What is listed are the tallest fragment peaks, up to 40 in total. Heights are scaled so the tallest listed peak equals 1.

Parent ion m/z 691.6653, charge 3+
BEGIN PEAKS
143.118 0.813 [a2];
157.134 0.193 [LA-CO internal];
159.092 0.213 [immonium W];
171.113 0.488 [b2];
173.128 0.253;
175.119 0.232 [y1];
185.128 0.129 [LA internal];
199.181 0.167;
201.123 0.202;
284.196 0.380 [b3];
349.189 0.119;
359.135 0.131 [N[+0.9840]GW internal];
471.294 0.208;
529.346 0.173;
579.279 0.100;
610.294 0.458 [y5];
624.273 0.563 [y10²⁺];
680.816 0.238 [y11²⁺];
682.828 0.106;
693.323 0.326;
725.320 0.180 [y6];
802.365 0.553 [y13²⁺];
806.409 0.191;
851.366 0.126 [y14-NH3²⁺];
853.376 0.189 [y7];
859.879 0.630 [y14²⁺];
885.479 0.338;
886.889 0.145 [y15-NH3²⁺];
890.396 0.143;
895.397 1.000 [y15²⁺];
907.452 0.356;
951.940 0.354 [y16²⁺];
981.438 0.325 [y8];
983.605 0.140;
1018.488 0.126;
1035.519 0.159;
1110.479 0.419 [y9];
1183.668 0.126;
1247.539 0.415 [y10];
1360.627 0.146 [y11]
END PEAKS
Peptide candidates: {"GLLAN[+0.9840]GWLHEQQDGSQYR": "99%"}
Modified residues: deamidation on N5
Molecular formula: C90H133N27O30
Precursor error: +1.4 ppm
Intensity explained: 72%
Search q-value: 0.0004
Source protein: Putative transcriptional regulator, IclR family (Pden_3231, A1B718)
Location: 81-98

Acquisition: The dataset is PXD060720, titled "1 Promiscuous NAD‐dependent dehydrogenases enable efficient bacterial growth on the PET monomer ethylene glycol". Material from Paracoccus denitrificans SD1 was analysed. Sample conditions: material: cells. The proteins underwent trypsin digestion. Recorded with HCD fragmentation (instrument: Orbitrap Exploris 480).